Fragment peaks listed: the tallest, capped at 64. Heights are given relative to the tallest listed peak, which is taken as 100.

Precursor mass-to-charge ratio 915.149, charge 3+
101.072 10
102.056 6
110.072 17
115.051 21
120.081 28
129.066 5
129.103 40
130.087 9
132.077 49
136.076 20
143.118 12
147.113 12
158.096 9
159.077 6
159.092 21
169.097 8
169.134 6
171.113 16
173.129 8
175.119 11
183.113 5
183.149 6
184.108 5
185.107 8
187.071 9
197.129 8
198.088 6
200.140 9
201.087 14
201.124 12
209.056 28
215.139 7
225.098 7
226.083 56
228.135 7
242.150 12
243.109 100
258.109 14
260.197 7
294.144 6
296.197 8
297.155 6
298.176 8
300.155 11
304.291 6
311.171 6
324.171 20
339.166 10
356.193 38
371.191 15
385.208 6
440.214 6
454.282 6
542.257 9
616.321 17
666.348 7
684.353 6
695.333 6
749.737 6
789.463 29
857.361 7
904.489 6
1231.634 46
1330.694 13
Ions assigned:
  147.113 y1 +K
  260.197 y2 +L
  789.463 y6
  904.489 y7 +D
  1231.634 y10 +PTE
  616.321 y10^2+
  1330.694 y11 +V
  243.109 b2 +NQ
  356.193 b3 +L
  542.257 b5 +GE
  129.103 y1-H2O
  130.087 y1-NH3
  225.098 b2-H2O
  226.083 b2-NH3
  339.166 b3-NH3
  695.333 b7-NH3
  143.118 LG-CO internal
  159.077 GE-CO internal
  169.134 VP-CO internal
  171.113 LG internal
  173.129 TV-CO internal
  183.113 TV-H2O internal
  187.071 GE internal
  197.129 VP internal
  201.087 EA internal
  201.124 TV internal
  215.139 TL internal
  242.150 QL internal
  258.109 GEA internal
  296.197 VVP internal
  298.176 VPT internal
  300.155 LGE internal
  371.191 LGEA internal
  101.072 Q immonium
  102.056 E immonium
  120.081 F immonium
Peptide: NQLGEAVAESTLTVVPTEDFRPELK, probability 90%
Elemental formula: C120H195N31O42 | Bonds covered: 9 of 24 | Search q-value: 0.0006 | Precursor neutral mass: 2742.425 Da | Stretches of unproven order: N1-Q2, G4-E5, A6-V14, P16-E18, F20-E23

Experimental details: In terms of species, the sample is from Macrostomum lignano. Sample details: strain: DV1. Enzymatic digestion was performed using trypsin. MS/MS on Q Exactive, fragmentation by HCD.